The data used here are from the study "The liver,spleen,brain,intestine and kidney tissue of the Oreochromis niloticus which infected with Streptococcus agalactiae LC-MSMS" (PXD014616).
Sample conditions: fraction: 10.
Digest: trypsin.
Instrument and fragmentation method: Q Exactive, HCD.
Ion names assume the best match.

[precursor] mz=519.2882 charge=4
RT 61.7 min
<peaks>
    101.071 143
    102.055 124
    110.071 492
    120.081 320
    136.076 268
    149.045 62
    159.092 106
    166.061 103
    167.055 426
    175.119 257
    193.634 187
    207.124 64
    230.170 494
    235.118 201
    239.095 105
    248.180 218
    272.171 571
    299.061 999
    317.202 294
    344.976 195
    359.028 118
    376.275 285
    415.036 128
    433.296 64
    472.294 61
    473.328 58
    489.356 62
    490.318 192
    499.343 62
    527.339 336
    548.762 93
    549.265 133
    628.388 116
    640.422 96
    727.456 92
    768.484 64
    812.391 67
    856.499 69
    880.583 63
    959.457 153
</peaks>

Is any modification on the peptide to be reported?
Yes. To be listed: a TMT 6/10/11-plex tag on the N-terminus.

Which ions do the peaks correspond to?
m/z 175.119: y1 +R
m/z 812.391: y6
m/z 959.457: y7 +F
m/z 548.762: y8++ +H
m/z 317.202: b1 +[TMT6plex]-S
m/z 527.339: b3 +PL
m/z 640.422: b4 +L
m/z 768.484: b5 +Q
m/z 499.343: a3
m/z 101.071: imm Q
m/z 102.055: imm E
m/z 110.071: imm H
m/z 120.081: imm F
m/z 230.170: intact tag

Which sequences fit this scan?
[TMT6plex]-SPLLQLPHFEEEHLR (confident, 99%)

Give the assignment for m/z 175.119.
m/z 175.119 is y1: the last residue (R), charge 1+.

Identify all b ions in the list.
b1, b3, b4 and b5.

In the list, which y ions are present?
y1, y6, y7 and y8.